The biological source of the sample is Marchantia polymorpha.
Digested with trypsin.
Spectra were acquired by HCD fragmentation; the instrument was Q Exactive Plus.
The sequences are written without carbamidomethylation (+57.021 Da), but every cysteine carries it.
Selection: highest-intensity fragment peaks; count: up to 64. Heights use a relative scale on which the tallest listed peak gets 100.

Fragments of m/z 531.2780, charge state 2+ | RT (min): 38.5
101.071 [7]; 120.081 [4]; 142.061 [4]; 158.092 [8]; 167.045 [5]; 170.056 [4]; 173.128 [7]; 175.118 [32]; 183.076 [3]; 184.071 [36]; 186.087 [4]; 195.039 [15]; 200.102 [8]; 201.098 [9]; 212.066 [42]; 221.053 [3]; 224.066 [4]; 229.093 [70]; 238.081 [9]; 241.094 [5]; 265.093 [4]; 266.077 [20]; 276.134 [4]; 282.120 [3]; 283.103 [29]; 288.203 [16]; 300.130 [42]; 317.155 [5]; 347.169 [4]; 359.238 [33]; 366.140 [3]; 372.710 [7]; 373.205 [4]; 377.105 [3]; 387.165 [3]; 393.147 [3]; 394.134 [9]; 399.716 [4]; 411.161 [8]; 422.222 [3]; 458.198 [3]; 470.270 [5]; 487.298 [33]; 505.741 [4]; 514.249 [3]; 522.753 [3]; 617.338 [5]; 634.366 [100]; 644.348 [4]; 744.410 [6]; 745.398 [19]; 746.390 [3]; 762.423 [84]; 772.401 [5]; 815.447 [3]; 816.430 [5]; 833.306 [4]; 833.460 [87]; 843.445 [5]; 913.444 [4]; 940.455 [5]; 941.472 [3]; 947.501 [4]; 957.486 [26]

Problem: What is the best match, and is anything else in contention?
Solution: NNAQFQALR
Conf.: 99%

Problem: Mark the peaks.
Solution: imm(Q) = 101.071 | imm(F) = 120.081 | y1-NH3 = 158.092 | y1 = 175.118 | int(NA) = 186.087 | int(AQ) = 200.102 | a2 = 201.098 | b2-NH3 = 212.066 | b2 = 229.093 | int(QF) = 276.134 | b3-H2O = 282.120 | b3-NH3 = 283.103 | y2 = 288.203 | b3 = 300.130 | int(AQF) = 347.169 | y3 = 359.238 | y6-NH3++ = 373.205 | b4-NH3 = 411.161 | y4-NH3 = 470.270 | y4 = 487.298 | y5-NH3 = 617.338 | y5 = 634.366 | y6-NH3 = 745.398 | y6 = 762.423 | y7-NH3 = 816.430 | y7 = 833.460 | y8 = 947.501

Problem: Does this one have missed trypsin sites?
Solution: None.

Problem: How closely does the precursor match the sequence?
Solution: The m/z should be 531.2780 in theory, so the error is +0.1 ppm.

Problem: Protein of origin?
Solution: Ubiquitin receptor RAD23 (AXG93_4689s1330, A0A176WN26), residues 334 to 342 (other genes whose proteins hold it: 1).